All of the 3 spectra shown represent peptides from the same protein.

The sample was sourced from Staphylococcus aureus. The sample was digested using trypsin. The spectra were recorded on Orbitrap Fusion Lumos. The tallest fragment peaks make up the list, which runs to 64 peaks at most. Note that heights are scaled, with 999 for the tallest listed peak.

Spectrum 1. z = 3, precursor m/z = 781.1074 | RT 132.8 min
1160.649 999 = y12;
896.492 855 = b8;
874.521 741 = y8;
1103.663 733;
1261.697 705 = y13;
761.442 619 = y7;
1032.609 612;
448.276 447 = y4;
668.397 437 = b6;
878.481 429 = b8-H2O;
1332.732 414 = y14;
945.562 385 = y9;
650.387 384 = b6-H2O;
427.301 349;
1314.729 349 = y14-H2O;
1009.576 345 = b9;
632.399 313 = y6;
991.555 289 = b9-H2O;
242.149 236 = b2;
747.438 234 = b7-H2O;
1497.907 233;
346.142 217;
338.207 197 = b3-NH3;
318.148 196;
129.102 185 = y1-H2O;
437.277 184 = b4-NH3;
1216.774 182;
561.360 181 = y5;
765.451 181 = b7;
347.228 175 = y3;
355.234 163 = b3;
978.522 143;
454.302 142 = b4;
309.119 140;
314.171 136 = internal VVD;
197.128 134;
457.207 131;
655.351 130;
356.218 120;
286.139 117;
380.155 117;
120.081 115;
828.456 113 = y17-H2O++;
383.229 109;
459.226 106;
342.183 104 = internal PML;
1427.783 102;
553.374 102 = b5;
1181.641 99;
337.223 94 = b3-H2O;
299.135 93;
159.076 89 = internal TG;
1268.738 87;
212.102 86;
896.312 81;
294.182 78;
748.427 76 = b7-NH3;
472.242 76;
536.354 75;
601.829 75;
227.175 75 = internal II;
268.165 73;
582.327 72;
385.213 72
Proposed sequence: QIIVVDPMLATGASAIEAITSLK 0.99

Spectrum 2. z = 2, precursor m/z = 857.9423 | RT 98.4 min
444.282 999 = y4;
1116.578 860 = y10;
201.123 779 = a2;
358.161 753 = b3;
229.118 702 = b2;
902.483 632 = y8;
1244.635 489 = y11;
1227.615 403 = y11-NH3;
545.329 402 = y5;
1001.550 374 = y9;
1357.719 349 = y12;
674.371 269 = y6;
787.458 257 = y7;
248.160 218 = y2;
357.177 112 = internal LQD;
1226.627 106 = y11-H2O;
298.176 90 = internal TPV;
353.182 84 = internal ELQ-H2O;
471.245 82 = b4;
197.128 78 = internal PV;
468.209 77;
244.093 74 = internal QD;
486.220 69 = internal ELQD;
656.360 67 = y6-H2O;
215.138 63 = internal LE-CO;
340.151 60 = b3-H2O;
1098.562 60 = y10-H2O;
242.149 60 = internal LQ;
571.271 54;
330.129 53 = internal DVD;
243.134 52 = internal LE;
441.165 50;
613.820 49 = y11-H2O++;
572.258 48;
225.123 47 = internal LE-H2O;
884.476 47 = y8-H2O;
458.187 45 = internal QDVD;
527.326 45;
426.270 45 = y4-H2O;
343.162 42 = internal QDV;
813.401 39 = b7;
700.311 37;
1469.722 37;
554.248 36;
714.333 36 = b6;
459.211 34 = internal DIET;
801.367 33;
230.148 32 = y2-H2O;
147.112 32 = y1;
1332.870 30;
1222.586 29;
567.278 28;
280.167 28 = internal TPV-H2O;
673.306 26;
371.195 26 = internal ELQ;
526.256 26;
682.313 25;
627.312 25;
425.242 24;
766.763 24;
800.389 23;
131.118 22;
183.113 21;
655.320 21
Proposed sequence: DLELQDVDIETPVTK 0.99

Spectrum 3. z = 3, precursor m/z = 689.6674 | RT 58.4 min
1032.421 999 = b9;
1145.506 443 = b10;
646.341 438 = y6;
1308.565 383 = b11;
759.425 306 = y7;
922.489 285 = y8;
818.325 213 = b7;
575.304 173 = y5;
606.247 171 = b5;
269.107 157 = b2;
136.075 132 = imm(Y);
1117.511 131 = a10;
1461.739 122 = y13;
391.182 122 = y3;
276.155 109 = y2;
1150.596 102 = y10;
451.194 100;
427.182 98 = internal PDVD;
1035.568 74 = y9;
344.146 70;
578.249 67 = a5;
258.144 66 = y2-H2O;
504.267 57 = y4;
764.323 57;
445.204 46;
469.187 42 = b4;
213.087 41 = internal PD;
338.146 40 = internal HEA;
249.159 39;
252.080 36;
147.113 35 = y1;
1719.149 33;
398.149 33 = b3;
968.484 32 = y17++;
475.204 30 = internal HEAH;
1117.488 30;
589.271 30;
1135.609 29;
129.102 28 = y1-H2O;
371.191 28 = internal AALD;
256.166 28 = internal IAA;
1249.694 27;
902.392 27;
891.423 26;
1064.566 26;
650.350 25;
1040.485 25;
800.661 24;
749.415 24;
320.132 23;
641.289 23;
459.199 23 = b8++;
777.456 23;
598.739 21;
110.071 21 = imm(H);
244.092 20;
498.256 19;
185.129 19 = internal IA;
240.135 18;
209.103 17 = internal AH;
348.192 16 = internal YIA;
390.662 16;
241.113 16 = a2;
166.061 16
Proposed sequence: MHEAHPDVDIYIAALDEK 0.99

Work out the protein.
Uracil phosphoribosyltransferase (upp, P67395).

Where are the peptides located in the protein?
DLELQDVDIETPVTK (47-61), QIIVVDPMLATGASAIEAITSLK (126-148), MHEAHPDVDIYIAALDEK (170-187).

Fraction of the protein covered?
56 of 209 amino acid residues (27%).